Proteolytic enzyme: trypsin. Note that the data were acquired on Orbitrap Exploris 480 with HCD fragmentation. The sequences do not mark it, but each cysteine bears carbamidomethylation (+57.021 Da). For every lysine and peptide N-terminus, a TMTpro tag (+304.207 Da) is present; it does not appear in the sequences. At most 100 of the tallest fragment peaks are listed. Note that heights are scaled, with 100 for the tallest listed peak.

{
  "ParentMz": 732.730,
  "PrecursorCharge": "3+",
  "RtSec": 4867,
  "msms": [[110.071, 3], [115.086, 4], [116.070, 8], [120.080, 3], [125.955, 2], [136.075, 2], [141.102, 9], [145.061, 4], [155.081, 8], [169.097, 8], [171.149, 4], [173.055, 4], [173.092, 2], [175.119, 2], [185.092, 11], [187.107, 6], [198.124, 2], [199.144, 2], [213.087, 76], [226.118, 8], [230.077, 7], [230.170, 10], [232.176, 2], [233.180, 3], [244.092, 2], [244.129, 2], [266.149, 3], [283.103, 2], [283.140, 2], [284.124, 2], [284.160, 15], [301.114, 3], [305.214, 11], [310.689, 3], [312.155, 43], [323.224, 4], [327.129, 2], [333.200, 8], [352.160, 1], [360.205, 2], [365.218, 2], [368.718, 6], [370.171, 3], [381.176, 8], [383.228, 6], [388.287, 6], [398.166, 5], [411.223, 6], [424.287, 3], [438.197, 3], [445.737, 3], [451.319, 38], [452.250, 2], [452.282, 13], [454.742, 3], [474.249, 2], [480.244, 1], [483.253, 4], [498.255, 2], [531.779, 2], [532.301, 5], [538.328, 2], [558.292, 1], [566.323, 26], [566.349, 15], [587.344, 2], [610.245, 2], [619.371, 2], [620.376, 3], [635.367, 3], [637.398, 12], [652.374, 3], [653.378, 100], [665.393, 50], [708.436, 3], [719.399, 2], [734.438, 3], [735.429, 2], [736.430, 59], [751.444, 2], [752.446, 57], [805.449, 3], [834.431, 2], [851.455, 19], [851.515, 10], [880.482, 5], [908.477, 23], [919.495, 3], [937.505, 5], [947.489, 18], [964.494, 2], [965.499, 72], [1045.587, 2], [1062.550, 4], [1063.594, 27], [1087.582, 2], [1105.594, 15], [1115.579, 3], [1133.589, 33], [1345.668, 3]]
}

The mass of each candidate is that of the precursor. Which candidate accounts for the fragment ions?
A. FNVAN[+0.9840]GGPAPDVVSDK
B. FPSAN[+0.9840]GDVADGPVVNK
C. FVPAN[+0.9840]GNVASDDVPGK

A
Count of matched b and y ions: 17 for A, 2 for B and 2 for C.

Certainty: 99%
Matched peaks: [(120.08, "immonium F"), (141.10, "int(PA-CO)"), (145.06, "int(N[+0.9840]G-CO)"), (155.08, "int(GP)"), (169.10, "int(PA)"), (171.15, "int(VV-CO)"), (173.06, "int(N[+0.9840]G)"), (185.09, "int(PD-CO)"), (187.11, "int(VS)"), (199.14, "int(VV)"), (213.09, "int(PD)"), (226.12, "int(GPA)"), (230.08, "int(N[+0.9840]GG)"), (244.09, "int(AN[+0.9840]G)"), (266.15, "int(PAP)"), (283.14, "int(GGPA)"), (284.12, "int(APD)"), (301.11, "int(AN[+0.9840]GG)"), (305.21, "tag ion"), (312.16, "int(PDV)"), (327.13, "int(N[+0.9840]GGP)"), (381.18, "int(PAPD)"), (411.22, "int(PDVV)"), (424.29, "a1"), (451.32, "y1"), (452.28, "b1"), (480.24, "int(PAPDV)"), (498.26, "int(PDVVS)"), (532.30, "y7^2"), (538.33, "a2"), (566.32, "b2"), (566.35, "y2"), (635.37, "y3-H2O"), (637.40, "a3"), (653.38, "y3"), (665.39, "b3"), (708.44, "a4"), (719.40, "b4-NH3"), (734.44, "y4-H2O"), (736.43, "b4"), (752.45, "y4"), (834.43, "b5-NH3"), (851.46, "b5"), (851.52, "y5"), (880.48, "a6"), (908.48, "b6"), (937.51, "a7"), (947.49, "b7-H2O"), (965.50, "b7"), (1045.59, "y7-H2O"), (1062.55, "b8"), (1063.59, "y7"), (1105.59, "a9"), (1115.58, "b9-H2O"), (1133.59, "b9"), (1345.67, "b11")]